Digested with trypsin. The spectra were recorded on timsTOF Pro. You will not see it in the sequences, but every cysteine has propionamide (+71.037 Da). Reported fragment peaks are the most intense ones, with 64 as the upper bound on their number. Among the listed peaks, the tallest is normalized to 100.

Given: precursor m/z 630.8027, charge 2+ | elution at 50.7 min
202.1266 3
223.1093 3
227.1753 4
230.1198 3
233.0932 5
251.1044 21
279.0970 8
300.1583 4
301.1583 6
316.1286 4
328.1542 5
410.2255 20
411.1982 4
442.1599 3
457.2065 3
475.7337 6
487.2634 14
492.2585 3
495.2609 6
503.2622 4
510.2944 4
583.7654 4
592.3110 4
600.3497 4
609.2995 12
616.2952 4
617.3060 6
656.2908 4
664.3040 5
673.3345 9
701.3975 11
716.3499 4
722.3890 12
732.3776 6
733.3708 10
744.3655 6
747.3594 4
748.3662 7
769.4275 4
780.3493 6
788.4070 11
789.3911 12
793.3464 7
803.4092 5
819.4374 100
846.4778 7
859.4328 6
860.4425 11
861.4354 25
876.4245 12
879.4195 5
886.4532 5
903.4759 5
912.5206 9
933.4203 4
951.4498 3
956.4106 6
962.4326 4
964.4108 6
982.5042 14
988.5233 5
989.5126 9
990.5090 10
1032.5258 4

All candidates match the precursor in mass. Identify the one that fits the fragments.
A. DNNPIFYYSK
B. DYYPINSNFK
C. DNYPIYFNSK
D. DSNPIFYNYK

Answer: B
Matched b and y fragment ions: 0 for A, 8 for B, 1 for C and 0 for D.

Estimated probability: 99%
Assignments: 251.10: a2 | 279.10: b2 | 316.13: internal NSN | 410.23: y7++ | 442.16: b3 | 495.26: y4 | 609.30: y5 | 673.33: internal PINSNF | 722.39: y6 | 819.44: y7 | 982.50: y8